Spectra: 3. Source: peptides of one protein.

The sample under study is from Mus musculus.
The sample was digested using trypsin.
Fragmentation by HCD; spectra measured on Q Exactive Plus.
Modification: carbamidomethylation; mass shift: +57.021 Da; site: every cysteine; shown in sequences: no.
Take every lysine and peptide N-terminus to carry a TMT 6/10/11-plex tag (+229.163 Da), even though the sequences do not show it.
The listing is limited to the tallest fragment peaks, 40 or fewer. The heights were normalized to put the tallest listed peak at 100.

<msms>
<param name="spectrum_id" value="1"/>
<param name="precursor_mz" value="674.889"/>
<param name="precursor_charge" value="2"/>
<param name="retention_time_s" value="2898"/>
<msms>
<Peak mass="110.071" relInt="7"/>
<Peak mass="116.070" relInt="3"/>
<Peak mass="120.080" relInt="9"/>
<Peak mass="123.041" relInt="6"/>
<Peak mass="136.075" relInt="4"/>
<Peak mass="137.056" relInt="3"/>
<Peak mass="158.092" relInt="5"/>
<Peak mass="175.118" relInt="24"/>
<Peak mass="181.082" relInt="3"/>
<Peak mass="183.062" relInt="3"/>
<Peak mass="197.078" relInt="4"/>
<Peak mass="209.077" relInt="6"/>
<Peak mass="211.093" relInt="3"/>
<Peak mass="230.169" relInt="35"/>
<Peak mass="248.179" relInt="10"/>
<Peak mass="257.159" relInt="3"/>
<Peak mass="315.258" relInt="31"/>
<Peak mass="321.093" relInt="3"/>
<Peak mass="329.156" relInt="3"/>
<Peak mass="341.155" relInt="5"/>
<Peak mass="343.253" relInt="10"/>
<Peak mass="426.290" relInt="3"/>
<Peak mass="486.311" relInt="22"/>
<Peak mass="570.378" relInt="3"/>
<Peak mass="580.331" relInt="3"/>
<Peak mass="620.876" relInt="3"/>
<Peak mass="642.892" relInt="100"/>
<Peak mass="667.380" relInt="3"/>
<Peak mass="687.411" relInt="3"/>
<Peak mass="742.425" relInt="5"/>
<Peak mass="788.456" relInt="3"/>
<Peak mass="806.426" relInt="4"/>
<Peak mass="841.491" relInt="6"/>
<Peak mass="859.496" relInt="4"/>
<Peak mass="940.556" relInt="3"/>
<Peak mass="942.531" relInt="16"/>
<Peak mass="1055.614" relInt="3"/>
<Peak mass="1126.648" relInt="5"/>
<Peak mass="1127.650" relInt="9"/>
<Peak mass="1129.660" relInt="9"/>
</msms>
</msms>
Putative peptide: IM(ox)ATSGVVAVR (near certain)
Peak assignments:
mz,ion
642.892,prec-CH4SO(2+)
230.169,cleaved tag
315.258,a1
175.118,y1
942.531,y10-CH4SO
343.253,b1
841.491,y9-H2O
742.425,b6-CH4SO
158.092,y1-NH3
806.426,b6
859.496,y9
940.556,b8-CH4SO
687.411,y7
426.290,b2-CH4SO
788.456,y8
257.159,y2-NH3

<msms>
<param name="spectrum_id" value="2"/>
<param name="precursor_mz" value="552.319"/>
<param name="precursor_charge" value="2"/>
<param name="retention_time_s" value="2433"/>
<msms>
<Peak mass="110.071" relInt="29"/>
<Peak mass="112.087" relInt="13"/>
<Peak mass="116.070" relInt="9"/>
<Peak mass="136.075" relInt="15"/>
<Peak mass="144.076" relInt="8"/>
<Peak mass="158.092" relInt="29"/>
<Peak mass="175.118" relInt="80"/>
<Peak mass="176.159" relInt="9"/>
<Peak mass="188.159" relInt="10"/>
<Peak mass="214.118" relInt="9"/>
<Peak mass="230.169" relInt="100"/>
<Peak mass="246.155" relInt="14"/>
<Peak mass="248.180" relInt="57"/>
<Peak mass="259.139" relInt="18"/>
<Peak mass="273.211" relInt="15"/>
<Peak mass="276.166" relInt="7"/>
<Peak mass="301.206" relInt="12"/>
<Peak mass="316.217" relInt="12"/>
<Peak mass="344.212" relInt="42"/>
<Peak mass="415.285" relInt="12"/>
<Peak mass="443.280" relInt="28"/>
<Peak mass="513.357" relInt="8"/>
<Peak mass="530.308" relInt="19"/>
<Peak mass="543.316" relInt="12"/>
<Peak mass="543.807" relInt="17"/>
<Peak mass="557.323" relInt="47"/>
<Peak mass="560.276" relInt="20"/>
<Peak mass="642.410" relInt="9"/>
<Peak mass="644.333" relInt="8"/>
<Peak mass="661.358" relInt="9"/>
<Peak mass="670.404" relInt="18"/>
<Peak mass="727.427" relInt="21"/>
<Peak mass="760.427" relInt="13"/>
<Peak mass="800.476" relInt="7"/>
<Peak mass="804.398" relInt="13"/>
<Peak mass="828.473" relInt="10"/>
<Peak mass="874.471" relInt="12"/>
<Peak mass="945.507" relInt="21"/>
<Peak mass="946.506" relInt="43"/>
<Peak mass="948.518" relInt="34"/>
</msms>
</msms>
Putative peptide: NVNLGTTR (near certain)
Peak assignments:
mz,ion
230.169,cleaved tag
175.118,y1
557.323,b3
344.212,b1
158.092,y1-NH3
443.280,b2
727.427,b5
259.139,y2-NH3
670.404,b4
543.807,prec-NH3(2+)
760.427,y7
112.087,imm(R-NH3)
543.316,prec-H2O(2+)
316.217,a1
415.285,a2
828.473,b6
214.118,internal VN
661.358,y6
642.410,a4
644.333,y6-NH3
800.476,a6
276.166,y2

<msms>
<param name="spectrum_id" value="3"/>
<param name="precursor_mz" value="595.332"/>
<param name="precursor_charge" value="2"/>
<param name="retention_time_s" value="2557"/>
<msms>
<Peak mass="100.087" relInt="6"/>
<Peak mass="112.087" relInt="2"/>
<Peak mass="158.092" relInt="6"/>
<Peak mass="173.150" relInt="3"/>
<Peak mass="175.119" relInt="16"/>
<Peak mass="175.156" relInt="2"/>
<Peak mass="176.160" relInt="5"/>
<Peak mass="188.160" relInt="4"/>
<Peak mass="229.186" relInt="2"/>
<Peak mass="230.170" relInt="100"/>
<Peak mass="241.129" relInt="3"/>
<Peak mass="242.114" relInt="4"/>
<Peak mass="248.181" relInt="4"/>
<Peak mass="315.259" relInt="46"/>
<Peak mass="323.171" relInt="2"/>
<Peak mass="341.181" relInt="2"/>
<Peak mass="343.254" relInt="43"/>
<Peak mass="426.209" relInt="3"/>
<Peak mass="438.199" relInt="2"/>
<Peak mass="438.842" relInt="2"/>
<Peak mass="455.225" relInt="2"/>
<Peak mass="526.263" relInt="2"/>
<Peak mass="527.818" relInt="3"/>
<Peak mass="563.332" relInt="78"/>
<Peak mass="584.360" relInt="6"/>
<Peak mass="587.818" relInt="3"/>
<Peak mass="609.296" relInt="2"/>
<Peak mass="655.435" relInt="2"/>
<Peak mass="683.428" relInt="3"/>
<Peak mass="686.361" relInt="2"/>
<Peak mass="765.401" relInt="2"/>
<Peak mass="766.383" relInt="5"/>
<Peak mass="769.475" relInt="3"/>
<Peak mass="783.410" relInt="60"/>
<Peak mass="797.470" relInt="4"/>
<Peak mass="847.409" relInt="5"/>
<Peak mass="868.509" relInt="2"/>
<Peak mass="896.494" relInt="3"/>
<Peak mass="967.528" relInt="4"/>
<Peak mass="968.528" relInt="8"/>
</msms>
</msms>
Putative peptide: IPGSVNAM(ox)R (near certain)
Peak assignments:
mz,ion
230.170,cleaved tag
563.332,prec-CH4SO(2+)
783.410,y8-CH4SO
315.259,a1
343.254,b1
175.119,y1
584.360,b4
158.092,y1-NH3
847.409,y8
797.470,b6
242.114,internal PGS
683.428,b5
769.475,a6
455.225,internal PGSVN
868.509,b7
686.361,y7-CH4SO
341.181,internal PGSV
526.263,internal PGSVNA
655.435,a5
112.087,imm(R-NH3)

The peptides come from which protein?
CLIP-associating protein 1 (Clasp1, Q80TV8).